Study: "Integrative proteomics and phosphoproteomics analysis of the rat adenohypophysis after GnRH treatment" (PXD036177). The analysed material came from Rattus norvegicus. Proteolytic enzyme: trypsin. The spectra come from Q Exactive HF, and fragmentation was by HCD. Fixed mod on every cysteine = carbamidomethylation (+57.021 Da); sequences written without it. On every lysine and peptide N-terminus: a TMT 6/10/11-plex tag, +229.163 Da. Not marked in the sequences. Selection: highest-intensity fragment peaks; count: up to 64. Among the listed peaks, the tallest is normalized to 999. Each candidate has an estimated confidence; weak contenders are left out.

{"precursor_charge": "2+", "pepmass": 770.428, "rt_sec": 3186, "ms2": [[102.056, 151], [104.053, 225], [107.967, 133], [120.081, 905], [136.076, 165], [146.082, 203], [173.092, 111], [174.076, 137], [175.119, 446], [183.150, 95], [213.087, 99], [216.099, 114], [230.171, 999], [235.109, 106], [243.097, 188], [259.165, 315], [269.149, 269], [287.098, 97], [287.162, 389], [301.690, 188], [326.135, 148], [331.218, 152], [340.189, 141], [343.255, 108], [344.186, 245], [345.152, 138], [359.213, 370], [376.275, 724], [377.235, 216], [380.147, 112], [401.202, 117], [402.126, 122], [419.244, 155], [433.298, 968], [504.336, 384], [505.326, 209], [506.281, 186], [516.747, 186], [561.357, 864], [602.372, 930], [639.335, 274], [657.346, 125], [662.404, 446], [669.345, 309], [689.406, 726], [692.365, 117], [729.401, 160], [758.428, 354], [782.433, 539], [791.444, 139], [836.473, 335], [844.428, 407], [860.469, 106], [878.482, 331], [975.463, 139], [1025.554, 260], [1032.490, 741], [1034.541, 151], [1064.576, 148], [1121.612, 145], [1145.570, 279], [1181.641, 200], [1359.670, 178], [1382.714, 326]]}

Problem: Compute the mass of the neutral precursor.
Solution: It comes to 1538.841 Da, via (m/z − 1.00728) × 2.

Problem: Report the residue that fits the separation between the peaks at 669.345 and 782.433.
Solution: The peaks are 113.088 apart, matching leucine or isoleucine (L/I) with residue mass 113.084.

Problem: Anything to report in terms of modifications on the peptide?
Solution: No, there is none to report.

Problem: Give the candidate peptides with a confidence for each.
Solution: EFYIPLEMLR
Probability correct: 0.99
Alternative assignments: none

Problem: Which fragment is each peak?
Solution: imm. E (102.06); imm. M (104.05); imm. F (120.08); imm. Y (136.08); y1 (175.12); whole tag (230.17); a1 (331.22); internal PLE (340.19); b1 (359.21); y3 (419.24); b2 (506.28); b3 (669.35); y6 (758.43); b4 (782.43); b7 (1121.61); y9 (1181.64)

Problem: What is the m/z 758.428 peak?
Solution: At m/z 758.428 the ion is y6, which denotes the last 6 residues (PLEMLR), charge 1+.

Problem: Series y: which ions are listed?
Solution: y1, y3, y6 and y9.

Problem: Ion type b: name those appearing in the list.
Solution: b1, b2, b3, b4 and b7.